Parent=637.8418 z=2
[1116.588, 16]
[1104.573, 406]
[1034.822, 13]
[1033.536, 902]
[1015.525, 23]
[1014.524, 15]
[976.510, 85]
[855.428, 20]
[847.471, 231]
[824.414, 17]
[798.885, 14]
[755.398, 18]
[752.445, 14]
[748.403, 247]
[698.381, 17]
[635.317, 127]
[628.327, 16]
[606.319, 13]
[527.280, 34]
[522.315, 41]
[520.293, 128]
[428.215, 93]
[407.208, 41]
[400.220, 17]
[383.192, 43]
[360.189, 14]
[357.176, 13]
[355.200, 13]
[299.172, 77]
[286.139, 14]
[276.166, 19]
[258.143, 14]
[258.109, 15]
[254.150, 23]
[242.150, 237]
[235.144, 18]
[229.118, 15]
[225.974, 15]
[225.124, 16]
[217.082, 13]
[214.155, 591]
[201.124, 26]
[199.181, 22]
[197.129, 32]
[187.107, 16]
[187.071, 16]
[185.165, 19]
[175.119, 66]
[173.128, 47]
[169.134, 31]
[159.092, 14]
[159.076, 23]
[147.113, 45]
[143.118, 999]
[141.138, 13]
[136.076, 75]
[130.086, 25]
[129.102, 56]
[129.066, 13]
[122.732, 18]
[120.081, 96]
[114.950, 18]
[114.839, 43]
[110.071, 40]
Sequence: [Carbamidomethyl]-LAGEVLDIMTR
P(correct): 0.75
Precursor neutral mass: 1273.669 Da
Identified fragments:
143.118: a1
1033.536: y9
214.155: a2
1104.573: y10
748.403: y6
242.150: b2
847.471: y7
520.293: y4
635.317: y5
428.215: b4
976.510: y8
299.172: b3
175.119: y1
407.208: y3
527.280: b5
201.124: internal EV-CO
159.076: internal GE-CO
1015.525: y9-H2O
276.166: y2
755.398: b7
400.220: a4
187.071: internal GE
229.118: internal EV
258.109: internal AGE
286.139: internal GEV
357.176: internal AGEV
129.066: internal AG

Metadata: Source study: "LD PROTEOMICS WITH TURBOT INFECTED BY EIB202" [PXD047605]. The sample under study is from Scophthalmus maximus. The protease used was trypsin. Precursors were fragmented using HCD; instrument: Q Exactive HF.